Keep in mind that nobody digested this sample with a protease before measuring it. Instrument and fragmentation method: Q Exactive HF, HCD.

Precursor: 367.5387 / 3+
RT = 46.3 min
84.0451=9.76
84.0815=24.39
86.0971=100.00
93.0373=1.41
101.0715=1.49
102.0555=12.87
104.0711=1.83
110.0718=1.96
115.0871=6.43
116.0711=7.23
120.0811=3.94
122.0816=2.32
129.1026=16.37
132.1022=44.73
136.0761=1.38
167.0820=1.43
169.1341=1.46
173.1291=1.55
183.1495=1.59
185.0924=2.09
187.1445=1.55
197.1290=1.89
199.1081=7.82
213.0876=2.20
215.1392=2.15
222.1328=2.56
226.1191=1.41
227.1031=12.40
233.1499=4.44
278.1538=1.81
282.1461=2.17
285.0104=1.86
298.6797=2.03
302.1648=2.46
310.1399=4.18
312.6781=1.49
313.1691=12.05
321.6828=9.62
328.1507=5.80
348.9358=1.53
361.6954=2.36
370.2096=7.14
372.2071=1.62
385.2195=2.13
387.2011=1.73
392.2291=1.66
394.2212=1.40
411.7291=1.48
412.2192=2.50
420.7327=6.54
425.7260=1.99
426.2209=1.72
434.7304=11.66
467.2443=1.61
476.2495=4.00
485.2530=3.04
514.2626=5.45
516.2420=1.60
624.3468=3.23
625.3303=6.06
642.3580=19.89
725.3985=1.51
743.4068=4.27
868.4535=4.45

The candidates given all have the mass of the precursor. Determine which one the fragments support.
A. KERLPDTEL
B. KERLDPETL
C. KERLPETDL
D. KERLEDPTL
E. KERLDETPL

Answer: B
Matched fragment ions of the b and y series: 4 for A, 8 for B, 2 for C, 5 for D and 4 for E.

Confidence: 0.99
Labelled peaks:
- 86.0971: Imm-L/I
- 132.1022: y1
- 84.0815: Imm-K-NH3
- 642.3580: b5
- 102.0555: Imm-E
- 227.1031: int. PE
- 313.1691: b5-NH3^2
- 434.7304: b7^2
- 84.0451: Imm-E-H2O
- 321.6828: b5^2
- 199.1081: int. PE-CO
- 370.2096: b6^2
- 625.3303: b5-NH3
- 328.1507: int. PET
- 514.2626: int. ERLD
- 868.4535: b7
- 233.1499: y2
- 310.1399: int. PET-H2O
- 476.2495: b8-H2O^2
- 624.3468: b5-H2O
- 485.2530: b8^2
- 361.6954: b6-NH3^2
- 213.0876: int. DP
- 215.1392: y2-H2O
- 385.2195: int. RLD
- 185.0924: int. DP-CO
- 425.7260: b7-H2O^2
- 426.2209: b7-NH3^2
- 312.6781: b5-H2O^2